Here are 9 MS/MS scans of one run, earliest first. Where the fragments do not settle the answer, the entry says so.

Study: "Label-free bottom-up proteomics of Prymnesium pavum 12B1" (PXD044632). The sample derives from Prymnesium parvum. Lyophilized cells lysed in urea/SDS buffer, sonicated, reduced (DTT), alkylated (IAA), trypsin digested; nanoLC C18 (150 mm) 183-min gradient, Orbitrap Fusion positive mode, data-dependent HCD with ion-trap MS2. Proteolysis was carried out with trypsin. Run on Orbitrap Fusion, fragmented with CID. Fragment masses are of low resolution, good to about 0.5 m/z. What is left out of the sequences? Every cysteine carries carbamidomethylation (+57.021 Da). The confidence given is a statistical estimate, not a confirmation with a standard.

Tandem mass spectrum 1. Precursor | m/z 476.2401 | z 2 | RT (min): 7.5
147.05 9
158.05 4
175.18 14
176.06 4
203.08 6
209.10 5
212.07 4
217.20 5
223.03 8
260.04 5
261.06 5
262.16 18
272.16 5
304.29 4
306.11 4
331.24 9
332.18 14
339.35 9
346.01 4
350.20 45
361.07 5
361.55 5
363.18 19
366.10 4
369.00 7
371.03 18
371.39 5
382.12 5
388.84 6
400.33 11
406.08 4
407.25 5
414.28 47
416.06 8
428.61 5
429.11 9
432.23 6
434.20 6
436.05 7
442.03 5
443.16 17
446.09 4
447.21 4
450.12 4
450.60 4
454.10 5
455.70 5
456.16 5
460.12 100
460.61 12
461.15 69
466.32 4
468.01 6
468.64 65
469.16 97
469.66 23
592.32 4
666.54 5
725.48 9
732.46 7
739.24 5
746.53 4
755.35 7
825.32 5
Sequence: not identified

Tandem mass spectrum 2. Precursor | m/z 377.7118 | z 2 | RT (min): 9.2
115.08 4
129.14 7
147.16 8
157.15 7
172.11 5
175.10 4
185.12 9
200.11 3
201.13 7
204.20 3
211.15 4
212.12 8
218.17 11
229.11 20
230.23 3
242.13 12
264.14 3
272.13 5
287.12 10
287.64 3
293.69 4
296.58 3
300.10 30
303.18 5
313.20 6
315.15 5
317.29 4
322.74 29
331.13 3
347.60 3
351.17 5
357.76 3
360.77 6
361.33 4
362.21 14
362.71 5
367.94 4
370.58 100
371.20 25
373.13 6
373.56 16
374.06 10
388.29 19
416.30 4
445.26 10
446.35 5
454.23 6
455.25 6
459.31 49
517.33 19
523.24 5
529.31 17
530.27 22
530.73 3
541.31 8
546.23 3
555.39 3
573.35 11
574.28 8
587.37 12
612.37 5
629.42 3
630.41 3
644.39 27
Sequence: no peptide assigned

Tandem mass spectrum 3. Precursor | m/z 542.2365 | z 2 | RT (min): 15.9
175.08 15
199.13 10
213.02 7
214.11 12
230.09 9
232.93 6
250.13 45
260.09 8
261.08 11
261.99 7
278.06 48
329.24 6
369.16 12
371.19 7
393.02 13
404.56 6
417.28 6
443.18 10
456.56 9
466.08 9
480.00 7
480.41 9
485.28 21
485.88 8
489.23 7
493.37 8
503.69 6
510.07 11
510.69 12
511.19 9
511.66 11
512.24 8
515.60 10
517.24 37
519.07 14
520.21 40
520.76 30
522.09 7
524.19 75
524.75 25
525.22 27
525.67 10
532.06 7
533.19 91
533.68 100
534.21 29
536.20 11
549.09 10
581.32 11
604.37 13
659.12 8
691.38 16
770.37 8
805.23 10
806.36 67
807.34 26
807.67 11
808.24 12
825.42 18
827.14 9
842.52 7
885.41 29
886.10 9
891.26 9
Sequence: NYDSSPSASR (95%)
Explained intensity: 39%
Species: Prymnesium parvum
Explained peaks: 175.08 = y1 +R | 517.24 = y5 | 604.37 = y6 +S | 691.38 = y7 +S | 806.36 = y8 +D | 485.28 = y9(2+) +Y | 278.06 = b2 +NY | 393.02 = b3 +D | 480.00 = b4 +S | 260.09 = b2-H2O | 261.08 = b2-NH3 | 549.09 = b5-H2O | 805.23 = b8-NH3 | 891.26 = b9-H2O | 250.13 = a2 | 533.68 = precursor-H2O(2+) | 807.34 = y8 isotope

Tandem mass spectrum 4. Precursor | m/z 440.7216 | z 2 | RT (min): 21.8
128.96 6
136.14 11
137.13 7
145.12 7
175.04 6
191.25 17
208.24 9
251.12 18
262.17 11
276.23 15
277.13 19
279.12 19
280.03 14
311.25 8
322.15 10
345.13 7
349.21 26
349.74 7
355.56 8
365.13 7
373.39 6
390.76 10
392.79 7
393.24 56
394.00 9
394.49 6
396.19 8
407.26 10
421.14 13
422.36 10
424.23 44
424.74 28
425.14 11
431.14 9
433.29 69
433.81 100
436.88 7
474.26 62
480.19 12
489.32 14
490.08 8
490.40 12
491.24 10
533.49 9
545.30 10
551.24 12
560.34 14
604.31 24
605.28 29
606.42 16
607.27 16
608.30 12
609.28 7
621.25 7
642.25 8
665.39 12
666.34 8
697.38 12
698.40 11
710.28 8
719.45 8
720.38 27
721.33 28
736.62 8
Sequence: unknown

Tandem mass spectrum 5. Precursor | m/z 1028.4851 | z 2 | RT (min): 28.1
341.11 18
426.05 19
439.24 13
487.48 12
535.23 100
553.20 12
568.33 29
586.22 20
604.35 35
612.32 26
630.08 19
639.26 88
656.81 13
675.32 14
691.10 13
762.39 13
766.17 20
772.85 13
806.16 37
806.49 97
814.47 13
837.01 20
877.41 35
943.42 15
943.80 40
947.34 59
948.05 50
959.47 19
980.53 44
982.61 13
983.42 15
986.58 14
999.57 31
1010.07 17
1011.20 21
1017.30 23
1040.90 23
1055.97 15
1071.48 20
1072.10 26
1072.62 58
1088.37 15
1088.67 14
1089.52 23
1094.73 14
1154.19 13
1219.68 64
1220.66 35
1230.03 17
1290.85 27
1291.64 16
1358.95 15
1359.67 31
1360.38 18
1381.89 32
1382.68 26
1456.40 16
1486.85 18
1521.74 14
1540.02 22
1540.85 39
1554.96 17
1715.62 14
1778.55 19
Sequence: no confident match

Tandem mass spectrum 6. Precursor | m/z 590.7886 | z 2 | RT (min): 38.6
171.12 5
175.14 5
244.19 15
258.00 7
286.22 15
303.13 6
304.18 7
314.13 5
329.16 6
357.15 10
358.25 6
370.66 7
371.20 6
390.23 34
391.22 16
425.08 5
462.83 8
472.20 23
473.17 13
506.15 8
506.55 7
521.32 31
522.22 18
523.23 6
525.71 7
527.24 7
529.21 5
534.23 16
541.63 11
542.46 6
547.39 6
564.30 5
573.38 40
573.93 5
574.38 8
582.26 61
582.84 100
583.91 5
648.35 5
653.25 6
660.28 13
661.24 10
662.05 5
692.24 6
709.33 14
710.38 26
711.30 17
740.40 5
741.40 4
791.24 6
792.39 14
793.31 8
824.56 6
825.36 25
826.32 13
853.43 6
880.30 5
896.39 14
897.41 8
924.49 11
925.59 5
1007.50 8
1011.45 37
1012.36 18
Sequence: unknown

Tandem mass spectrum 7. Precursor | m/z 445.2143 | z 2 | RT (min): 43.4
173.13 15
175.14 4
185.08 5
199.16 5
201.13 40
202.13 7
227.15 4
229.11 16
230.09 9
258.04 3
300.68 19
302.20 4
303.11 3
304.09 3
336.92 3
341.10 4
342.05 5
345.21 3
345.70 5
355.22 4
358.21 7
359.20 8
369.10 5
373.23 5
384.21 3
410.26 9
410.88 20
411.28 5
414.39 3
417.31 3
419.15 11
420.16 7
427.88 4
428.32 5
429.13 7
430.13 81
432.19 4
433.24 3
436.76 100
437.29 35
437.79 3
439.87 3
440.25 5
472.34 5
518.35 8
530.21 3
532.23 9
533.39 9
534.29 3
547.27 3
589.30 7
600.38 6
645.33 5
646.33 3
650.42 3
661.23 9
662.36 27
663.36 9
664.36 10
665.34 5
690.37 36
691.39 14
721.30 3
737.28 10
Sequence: unidentified

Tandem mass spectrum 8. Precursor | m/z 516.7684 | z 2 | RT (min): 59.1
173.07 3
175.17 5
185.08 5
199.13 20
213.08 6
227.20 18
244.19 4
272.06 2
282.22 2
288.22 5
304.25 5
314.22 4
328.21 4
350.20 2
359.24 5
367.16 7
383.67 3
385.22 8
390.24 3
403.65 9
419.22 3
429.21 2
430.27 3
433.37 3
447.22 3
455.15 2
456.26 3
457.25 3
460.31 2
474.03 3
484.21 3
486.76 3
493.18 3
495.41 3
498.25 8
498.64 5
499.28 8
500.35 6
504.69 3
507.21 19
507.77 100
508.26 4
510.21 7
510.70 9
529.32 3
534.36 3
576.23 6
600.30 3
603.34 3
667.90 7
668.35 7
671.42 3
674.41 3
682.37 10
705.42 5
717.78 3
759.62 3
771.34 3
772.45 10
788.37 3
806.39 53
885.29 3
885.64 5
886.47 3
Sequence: LLTEWNEK (90%)
Explained intensity: 48%
Species: Prymnesium parvum
Explained peaks: 390.24 = y3 +NEK | 576.23 = y4 +W | 705.42 = y5 +E | 806.39 = y6 +T | 403.65 = y6(2+) | 227.20 = b2 +LL | 328.21 = b3 +T | 457.25 = b4 +E | 788.37 = y6-H2O | 199.13 = a2 | 507.77 = precursor-H2O(2+)

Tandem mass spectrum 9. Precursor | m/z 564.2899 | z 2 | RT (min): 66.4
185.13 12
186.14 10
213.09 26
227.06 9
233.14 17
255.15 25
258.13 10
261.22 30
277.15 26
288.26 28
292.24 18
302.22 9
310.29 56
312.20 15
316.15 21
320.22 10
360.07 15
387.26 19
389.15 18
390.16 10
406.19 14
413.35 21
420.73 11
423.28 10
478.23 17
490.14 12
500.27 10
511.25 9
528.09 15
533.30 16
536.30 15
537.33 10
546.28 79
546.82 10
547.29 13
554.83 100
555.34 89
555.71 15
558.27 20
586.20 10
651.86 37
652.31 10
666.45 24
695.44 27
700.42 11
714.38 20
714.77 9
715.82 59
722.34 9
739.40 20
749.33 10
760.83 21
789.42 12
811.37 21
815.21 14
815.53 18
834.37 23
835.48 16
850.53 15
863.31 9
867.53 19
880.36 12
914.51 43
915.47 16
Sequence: no peptide assigned